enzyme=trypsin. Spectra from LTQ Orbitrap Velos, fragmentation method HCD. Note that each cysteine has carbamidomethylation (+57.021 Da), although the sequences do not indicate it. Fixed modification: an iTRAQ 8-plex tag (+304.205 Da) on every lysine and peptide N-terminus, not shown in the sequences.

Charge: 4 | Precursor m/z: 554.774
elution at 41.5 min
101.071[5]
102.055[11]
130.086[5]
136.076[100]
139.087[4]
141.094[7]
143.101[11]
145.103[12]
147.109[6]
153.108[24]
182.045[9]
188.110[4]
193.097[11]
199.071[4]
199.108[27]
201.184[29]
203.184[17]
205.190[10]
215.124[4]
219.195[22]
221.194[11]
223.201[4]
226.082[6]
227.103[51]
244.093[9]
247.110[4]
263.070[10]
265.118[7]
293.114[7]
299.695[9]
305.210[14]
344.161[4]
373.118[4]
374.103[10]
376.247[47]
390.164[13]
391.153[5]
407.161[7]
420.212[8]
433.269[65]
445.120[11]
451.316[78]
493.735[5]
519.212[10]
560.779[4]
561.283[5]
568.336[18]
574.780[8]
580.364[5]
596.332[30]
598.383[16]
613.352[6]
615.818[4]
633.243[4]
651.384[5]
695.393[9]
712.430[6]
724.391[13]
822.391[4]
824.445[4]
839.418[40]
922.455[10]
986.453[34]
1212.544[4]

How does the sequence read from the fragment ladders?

The 4+ precursor at m/z 554.774 corresponds to a neutral mass of 2215.067 Da.

y ladder (C-terminus first), start = water + proton (19.018):
y1 451.316: +432.298 = K(+304.21)
y2 598.383: +147.067 = F
y3 712.430: +114.047 = N
Subtracting the last y ion from MH+: 1503.64 = residues not identified by this step

b series (read from the N-terminus; start 1.007, a proton):
b1 376.247: +375.240 = A with the terminal +304.21
b2 433.269: +57.022 = G
b3 596.332: +163.063 = Y
b4 724.391: +128.059 = Q
b5 839.418: +115.027 = D
b6 986.453: +147.035 = M(+15.99)
b8 1212.544: +226.091 = a gap that fits E + P (order open)

Given the precursor mass, the b ion at 1212.544 and the y ion at 712.430 break bonds that are 292.11 apart: a gap that fits E + Y (order open)

Combined: AGYQDM(ox)<226.091><292.11>NFK. These steps give only the mass of each gap.

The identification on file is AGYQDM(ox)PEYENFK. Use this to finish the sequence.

Gap 226.091 -> PE (226.095)
Gap 292.11 -> YE (292.106)
Whole peptide: calculated 2215.072 Da, measured 2215.067.

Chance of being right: 0.99
Peak annotations: 451.316: y1 | 598.383: y2 | 299.695: y2(2+) | 712.430: y3 | 615.818: y7(2+) | 376.247: b1 | 433.269: b2 | 596.332: b3 | 724.391: b4 | 839.418: b5 | 986.453: b6 | 1212.544: b8 | 695.393: y3-NH3 | 824.445: y4-NH3 | 822.391: b5-NH3 | 922.455: b6-CH4SO | 568.336: a3 | 199.108: int. PE-CO | 227.103: int. PE | 244.093: int. QD | 263.070: int. DM(ox) | 265.118: int. EY-CO | 293.114: int. EY | 390.164: int. PEY | 391.153: int. ENF | 407.161: int. YQD | 519.212: int. PEYE | 633.243: int. PEYEN | 101.071: imm(Q) | 102.055: imm(E) | 136.076: imm(Y) | 305.210: cleaved tag